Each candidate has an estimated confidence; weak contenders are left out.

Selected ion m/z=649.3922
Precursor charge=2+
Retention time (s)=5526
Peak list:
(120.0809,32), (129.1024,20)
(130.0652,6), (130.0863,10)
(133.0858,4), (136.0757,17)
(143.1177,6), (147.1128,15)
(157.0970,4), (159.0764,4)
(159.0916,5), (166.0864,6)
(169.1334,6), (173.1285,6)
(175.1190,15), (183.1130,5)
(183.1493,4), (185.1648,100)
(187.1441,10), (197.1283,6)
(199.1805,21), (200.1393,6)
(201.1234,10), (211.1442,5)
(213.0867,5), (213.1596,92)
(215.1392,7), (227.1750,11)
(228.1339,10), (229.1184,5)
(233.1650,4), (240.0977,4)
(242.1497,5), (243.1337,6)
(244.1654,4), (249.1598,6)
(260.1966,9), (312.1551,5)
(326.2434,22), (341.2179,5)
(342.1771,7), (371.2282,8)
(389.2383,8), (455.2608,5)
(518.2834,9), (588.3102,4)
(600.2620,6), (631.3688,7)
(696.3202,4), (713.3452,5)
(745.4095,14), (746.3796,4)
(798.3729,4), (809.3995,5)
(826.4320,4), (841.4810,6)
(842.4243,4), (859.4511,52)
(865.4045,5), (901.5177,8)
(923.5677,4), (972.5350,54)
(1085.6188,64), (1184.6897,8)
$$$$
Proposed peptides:
1) IVILNNLEELK (99%)
Explained intensity: 70%
Cleavages seen: 10 of 10
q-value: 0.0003
Source protein: Pleckstrin homology-like domain family B member 2 (PHLDB2, Q86SQ0)
Position in protein: 595-605
Taxon: Homo sapiens
Observed mass: 1296.770 Da
Matched peaks: y1-H2O = 129.1024 | y1-NH3 = 130.0863 | y1 = 147.1128 | a2 = 185.1648 | int IL-CO = 199.1805 | int LN-CO = 200.1393 | b2 = 213.1596 | int LE-CO = 215.1392 | int IL = 227.1750 | int LN = 228.1339 | int LE = 243.1337 | y2 = 260.1966 | b3 = 326.2434 | int ILN = 341.2179 | int LNN = 342.1771 | y3-H2O = 371.2282 | y3 = 389.2383 | int ILNN = 455.2608 | y4 = 518.2834 | y5 = 631.3688 | y6 = 745.4095 | y7-NH3 = 842.4243 | y7 = 859.4511 | y8 = 972.5350 | y9 = 1085.6188 | y10 = 1184.6897

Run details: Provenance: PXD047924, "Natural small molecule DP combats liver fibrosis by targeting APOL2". The sample was sourced from Homo sapiens. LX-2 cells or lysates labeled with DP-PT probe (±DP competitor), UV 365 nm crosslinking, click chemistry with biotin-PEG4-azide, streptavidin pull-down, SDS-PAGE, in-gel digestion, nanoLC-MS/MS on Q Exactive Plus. The sample: strain: LX-2; material: hepatic stellate cell lysate (in vitro labeling); comparison: 10 µM DP-PT probe versus 10 µM DP-PT probe plus 50 µM DP. Proteolysis was carried out with trypsin. Spectra were acquired by HCD fragmentation.